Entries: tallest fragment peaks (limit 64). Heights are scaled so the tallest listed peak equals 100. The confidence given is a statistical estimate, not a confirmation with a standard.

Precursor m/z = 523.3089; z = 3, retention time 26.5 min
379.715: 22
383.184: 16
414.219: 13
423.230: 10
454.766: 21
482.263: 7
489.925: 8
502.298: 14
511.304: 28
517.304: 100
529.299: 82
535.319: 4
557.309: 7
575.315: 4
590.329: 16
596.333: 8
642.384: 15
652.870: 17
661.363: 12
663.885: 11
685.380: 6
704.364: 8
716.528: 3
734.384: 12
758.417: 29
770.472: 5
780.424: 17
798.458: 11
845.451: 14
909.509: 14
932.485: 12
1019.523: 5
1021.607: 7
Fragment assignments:
529.299: y5
642.384: y6
770.472: y7
535.319: y10++
663.885: y12++
482.263: b4-NH3
780.424: b7-H2O
909.509: b8-NH3
454.766: b8-H2O++
1021.607: b9-H2O
511.304: b9-H2O++
652.870: b12-H2O++
517.304: parent-H2O+++
Rank 1: QLKELGEKIPGEVK
Reliability: 90%
Matched intensity: 59%
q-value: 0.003
Measured neutral mass: 1566.905 Da

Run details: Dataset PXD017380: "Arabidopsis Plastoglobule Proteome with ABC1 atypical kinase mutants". Sample from Arabidopsis thaliana. The enzyme used for digestion was trypsin. The experiment used Q Exactive as its mass spectrometer.